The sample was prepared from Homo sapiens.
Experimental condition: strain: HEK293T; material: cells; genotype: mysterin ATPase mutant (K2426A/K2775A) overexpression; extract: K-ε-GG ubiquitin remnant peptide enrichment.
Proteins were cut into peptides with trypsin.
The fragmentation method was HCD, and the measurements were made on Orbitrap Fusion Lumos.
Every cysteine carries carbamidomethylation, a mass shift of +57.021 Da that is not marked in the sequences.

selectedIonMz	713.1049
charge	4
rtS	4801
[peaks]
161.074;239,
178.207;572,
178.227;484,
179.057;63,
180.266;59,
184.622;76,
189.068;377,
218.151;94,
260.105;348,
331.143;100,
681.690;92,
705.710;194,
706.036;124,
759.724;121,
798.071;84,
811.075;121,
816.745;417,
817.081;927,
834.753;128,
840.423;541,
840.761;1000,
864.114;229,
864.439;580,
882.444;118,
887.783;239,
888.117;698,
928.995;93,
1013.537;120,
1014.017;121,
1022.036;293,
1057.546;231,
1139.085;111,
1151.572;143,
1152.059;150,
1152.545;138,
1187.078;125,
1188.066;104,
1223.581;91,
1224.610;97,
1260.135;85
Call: GMAAAGNYAWVNRSSMTFLTRQAFAK
P(correct): 90%
Modified residues: none | Calculated mass: 2848.3901 Da | Share of listed intensity explained: 64% | Organism: Homo sapiens | Precursor neutral mass: 2848.390 Da
Peak annotations:
y2+	218.15
y16++	929.00
y17++	1022.04
y17+++	681.69
y18++	1057.55
y19++	1139.09
y19+++	759.72
y21++	1224.61
y21+++	816.75
y22++	1260.14
y22+++	840.42
y23+++	864.11
y24+++	887.78
b2+	189.07
b3+	260.11
b4+	331.14
a2+	161.07
y21+++ M+1	817.08
y22+++ M+1	840.76
y24+++ M+1	888.12